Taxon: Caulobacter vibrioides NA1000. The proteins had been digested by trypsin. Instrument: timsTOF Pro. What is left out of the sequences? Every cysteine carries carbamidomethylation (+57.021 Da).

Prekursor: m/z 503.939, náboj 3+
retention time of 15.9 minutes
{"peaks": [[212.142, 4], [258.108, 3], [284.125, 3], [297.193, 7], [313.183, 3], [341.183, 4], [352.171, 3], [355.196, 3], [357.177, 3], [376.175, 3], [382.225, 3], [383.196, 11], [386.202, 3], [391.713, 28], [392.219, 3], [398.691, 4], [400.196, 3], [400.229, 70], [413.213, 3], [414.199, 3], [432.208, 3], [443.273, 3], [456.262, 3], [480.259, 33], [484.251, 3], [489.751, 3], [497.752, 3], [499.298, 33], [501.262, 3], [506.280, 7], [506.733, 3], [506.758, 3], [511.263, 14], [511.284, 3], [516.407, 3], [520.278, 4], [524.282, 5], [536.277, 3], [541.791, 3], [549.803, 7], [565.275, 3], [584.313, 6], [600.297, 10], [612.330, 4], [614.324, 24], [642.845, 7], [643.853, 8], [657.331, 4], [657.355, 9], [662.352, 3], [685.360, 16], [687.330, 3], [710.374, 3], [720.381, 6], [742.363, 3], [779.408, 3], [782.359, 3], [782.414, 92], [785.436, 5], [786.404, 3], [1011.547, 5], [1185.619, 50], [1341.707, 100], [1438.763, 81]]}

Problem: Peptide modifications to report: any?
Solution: No modifications to list.

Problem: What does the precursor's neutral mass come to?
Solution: 1508.795 Da, i.e. (m/z − 1.00728) × 3.

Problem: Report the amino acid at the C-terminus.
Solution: R, arginine.

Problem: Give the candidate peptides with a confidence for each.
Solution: APGVSSTKPADVPAGR, 99%

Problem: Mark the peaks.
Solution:
400.23 → y4
499.30 → y5
614.32 → y6
685.36 → y7
782.41 → y8
391.71 → y8++
1011.55 → y10
506.28 → y10++
549.80 → y11++
1185.62 → y12
642.85 → y13++
1341.71 → y14
1438.76 → y15
480.26 → y15+++
600.30 → b7
584.31 → y12-H2O++
662.35 → y14-H2O++
284.13 → int(PAD)
297.19 → int(KPA)
341.18 → int(PGVS)